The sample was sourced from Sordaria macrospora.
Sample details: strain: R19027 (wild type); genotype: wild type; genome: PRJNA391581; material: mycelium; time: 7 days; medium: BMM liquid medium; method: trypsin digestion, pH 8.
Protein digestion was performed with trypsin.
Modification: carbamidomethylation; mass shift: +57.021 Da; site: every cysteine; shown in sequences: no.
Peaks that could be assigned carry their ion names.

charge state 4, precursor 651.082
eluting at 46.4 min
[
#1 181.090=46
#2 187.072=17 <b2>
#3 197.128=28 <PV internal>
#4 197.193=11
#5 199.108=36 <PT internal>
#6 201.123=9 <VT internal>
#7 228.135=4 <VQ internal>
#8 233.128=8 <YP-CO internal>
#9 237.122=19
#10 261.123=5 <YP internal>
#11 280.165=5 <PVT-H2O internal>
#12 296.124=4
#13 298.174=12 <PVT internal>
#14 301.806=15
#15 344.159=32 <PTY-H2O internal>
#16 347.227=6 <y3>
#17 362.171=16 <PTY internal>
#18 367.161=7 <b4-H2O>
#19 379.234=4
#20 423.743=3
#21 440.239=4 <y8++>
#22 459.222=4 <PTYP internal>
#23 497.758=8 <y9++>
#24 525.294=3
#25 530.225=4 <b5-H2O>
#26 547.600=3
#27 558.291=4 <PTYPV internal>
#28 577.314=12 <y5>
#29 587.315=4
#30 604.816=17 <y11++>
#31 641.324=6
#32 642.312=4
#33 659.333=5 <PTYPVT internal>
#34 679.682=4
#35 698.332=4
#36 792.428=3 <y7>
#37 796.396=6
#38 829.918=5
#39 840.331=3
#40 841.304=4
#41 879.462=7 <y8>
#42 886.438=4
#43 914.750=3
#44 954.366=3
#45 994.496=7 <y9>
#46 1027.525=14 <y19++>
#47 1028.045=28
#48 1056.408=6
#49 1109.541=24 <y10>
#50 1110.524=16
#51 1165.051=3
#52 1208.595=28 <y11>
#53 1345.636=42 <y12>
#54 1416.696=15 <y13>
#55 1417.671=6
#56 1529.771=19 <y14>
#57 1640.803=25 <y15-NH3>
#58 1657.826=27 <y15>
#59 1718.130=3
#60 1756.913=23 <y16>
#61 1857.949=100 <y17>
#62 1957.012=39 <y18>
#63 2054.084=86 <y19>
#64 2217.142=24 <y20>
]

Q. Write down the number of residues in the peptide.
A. Peptide length = 24 residues.

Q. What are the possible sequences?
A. ADPTYPVTVQLAHVDDSSKTETVK
Chance of being right: 99%

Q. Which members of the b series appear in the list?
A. b2.

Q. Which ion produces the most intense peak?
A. m/z 1857.949 is labelled y17, which refers to the last 17 residues (TVQLAHVDDSSKTETVK), charge 1+.